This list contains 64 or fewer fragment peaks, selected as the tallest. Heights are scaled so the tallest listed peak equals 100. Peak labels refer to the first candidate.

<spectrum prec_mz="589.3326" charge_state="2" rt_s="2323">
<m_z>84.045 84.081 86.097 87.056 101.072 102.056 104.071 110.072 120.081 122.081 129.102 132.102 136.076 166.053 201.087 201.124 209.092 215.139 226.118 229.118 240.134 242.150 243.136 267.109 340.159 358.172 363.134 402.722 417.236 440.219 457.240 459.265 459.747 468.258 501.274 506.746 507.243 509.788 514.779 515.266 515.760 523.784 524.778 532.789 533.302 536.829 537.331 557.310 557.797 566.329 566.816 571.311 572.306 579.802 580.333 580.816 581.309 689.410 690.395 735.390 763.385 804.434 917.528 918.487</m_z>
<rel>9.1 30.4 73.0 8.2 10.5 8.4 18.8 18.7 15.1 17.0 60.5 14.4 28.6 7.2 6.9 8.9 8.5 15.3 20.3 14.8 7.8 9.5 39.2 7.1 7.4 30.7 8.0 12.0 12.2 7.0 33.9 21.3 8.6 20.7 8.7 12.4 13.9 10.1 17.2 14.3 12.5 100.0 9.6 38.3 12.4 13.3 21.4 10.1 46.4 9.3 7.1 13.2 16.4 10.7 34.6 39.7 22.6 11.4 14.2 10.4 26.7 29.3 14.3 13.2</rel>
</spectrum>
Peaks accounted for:
mz,ion
523.784,b8++
86.097,L/I immonium
580.816,prec-NH3++
243.136,y2-H2O
580.333,prec-H2O++
84.081,K-NH3 immonium
804.434,b6
459.265,b7++
514.779,b8-H2O++
120.081,F immonium
132.102,y1
515.266,b8-NH3++
917.528,b7
402.722,b6++
689.410,b5
84.045,E-H2O immonium
102.056,E immonium
Peptide matches:
1. FERKKDLEL [95%]
Calculated monoisotopic mass: 1176.6503 Da; Mass error: +0.3 ppm; Share of listed intensity explained: 39%; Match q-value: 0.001; Source protein: Zinc finger protein 516 (ZNF516, Q92618); Location: 183-191; Organism: Homo sapiens; Precursor neutral mass: 1176.651 Da; Residues whose order the peaks leave open: F1-K5

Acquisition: Taxon: Homo sapiens. Experimental condition: strain: HMy2.C1R transfected with HLA-B*40:02; material: B lymphoblastoid cells; extract: HLA class I-bound peptides (W6/32 immunoaffinity, acid elution). Keep in mind that nobody digested this sample with a protease before measuring it. MS/MS on Q Exactive, fragmentation by HCD.